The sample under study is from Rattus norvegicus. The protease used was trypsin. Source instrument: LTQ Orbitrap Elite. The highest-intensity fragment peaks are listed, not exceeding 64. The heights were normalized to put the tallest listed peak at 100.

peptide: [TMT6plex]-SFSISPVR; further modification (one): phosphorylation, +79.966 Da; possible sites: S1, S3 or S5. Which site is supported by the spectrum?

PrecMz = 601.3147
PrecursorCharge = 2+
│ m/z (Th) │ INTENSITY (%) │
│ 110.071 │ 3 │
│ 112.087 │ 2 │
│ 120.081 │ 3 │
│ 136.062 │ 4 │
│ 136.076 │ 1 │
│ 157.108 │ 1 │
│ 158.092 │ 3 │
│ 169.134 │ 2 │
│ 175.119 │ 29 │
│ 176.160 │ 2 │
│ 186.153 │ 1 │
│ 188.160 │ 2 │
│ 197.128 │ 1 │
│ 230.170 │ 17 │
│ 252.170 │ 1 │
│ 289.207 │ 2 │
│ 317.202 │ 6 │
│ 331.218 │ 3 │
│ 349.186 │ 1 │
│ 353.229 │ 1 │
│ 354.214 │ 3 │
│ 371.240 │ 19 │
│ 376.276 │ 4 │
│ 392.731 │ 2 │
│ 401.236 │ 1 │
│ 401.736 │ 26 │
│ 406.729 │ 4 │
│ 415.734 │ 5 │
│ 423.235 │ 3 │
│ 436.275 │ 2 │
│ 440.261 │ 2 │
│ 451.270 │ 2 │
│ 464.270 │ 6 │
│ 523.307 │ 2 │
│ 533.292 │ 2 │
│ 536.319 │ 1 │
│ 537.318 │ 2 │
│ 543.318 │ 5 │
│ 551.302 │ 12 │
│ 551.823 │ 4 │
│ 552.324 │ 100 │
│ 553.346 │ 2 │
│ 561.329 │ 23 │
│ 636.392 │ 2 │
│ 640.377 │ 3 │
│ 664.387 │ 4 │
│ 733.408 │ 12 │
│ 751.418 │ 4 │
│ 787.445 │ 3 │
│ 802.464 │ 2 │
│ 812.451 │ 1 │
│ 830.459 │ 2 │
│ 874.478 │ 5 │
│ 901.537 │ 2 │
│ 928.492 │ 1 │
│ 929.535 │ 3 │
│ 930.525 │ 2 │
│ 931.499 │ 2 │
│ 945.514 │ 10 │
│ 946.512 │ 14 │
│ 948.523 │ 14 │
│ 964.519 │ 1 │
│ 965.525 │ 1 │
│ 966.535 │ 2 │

With the modification on S5 there is a fit to b3 at 551.302 and b4 at 664.387; with it on S3 there is not. The ion evidence from b1 at 317.202, b2 at 464.270 and b3 at 551.302 matches a modified S5 and not a modification on S1. [TMT6plex]-SFSIS[Phospho]PVR, with S5 as the site.

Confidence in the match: very strong
Assignments: {"y1": 175.119, "y3": 371.240, "b1": 317.202, "b2": 464.270, "b3": 551.302, "b4": 664.387, "y1-H2O": 157.108, "y1-NH3": 158.092, "y3-H2O": 353.229, "y3-NH3": 354.214, "y4-H3PO4": 440.261, "y5-H3PO4": 553.346, "y6-H3PO4": 640.377, "y7-H3PO4": 787.445, "b3-H2O": 533.292, "b5-H3PO4": 733.408, "b6-H3PO4": 830.459, "b7-H3PO4": 929.535, "a1": 289.207, "a2": 436.275, "a3": 523.307, "a4": 636.392, "precursor-H3PO4++": 552.324, "internal-PV-CO": 169.134, "internal-PV": 197.128, "R-NH3 immonium": 112.087, "F immonium": 120.081, "cleaved tag": 230.170}